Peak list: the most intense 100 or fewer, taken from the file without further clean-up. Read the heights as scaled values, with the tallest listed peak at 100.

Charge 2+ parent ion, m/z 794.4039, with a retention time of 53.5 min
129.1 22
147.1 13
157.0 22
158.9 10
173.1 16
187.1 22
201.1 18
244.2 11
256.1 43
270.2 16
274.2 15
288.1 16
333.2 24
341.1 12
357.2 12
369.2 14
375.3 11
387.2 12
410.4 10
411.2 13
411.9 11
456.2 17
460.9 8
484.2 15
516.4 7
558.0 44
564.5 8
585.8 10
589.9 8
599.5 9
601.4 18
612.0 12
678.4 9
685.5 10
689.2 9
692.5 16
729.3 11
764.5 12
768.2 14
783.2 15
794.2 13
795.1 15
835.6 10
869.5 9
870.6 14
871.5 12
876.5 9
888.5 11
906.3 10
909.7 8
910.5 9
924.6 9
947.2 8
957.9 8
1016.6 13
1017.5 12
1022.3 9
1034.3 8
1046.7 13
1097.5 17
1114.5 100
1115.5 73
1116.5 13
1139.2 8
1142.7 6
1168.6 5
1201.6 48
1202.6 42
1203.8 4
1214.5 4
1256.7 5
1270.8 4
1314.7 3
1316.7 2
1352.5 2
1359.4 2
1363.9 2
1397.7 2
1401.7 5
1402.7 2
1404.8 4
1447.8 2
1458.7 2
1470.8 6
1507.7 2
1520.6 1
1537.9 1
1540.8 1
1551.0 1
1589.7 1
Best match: VSSLSPEQEQGLWK (near certain, 99%)
PTMs: none
Theoretical neutral mass: 1586.7940 Da
Precursor mass error: -0.5 ppm
Bond coverage: 9 of 13
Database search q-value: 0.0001
Annotation: 1114.5 y9, 1115.5 y9 iso1, 1201.6 y10, 558.0 y9^2, 256.1 b3-H2O, 1202.6 y10 iso1, 333.2 y2, 187.1 b2, 129.1 y1-H2O, 601.4 y10^2, 456.2 b5-H2O, 274.2 b3, 369.2 b4-H2O, 147.1 y1, 1017.5 y8, 387.2 b4, 888.5 y7, 1470.8 y13-H2O, 1142.7 b11, 1401.7 y12, 1314.7 y11, 1402.7 y12 iso1

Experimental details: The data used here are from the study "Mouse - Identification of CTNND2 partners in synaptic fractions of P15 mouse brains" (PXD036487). The sample under study is from Mus musculus. The study seeks binding partners of the synaptic protein CTNND2 (delta-catenin) in developing synapses. Synaptic membrane fractions from postnatal day 15 mouse brains were immunoprecipitated with an anti-CTNND2 antibody or control rabbit IgG, and the bound proteins were identified by LC-MS/MS. Brain subcellular fractionation gave CHAPS-solubilised synaptic membranes; co-IP used anti-CTNND2 or IgG cross-linked to protein G magnetic beads; on-bead trypsin/LysC digestion; C18 StageTip desalting; LC-MS/MS on an Orbitrap Fusion. Recorded for this sample: strain: Swiss; material: brain synaptic membrane fraction; time: postnatal day 15. Protease: trypsin. Precursors were fragmented using HCD; instrument: Orbitrap Fusion. The fragment scans are low resolution (about ±0.5 m/z).